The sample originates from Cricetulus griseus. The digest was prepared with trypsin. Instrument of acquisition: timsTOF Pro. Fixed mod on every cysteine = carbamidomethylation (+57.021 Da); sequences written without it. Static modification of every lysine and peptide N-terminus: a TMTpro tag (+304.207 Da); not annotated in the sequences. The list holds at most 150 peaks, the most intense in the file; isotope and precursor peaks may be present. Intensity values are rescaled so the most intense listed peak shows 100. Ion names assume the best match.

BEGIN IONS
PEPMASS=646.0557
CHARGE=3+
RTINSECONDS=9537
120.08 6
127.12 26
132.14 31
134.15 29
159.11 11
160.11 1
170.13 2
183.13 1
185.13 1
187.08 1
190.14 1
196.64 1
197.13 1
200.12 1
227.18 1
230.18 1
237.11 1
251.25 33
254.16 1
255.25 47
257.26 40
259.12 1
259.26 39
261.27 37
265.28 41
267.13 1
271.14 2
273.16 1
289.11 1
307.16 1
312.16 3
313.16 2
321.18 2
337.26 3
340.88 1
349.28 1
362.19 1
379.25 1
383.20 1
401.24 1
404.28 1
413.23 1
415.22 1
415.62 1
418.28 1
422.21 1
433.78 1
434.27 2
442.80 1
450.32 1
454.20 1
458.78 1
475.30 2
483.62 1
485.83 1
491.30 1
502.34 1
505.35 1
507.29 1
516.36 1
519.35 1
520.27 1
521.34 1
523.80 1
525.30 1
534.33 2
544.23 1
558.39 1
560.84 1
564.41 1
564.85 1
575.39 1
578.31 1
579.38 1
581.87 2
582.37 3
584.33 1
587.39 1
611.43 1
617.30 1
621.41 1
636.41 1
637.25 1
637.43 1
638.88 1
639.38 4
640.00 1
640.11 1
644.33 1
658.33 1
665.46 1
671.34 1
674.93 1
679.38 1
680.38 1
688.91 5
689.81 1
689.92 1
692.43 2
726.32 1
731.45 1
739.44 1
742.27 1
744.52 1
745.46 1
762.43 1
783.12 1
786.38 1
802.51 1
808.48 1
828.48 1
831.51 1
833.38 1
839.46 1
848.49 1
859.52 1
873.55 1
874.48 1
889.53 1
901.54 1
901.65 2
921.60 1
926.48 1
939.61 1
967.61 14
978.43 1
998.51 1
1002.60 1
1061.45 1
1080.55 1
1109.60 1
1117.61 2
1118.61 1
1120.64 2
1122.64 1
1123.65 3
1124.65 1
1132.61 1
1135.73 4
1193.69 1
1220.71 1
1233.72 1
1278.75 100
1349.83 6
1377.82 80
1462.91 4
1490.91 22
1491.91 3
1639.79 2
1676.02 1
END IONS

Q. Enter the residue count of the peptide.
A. It has 13 residues.

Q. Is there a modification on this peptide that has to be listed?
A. No modifications to list.

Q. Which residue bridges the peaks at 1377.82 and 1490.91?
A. The spacing comes out at 113.09. That corresponds to leucine or isoleucine (L/I), residue mass 113.08.

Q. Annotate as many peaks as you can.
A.
mz,ion
433.78,b2^2+
967.61,b3
582.37,b5^2+
1278.75,b6
1377.82,b7
1490.91,b8
802.51,b9^2+
475.30,b3-H2O^2+
939.61,a3
1349.83,a7
1462.91,a8
127.12,reporter ion
132.14,reporter ion
134.15,reporter ion
1491.91,b8 M+1

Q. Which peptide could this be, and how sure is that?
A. EKTPVDVILASVG
Estimated probability: 0.95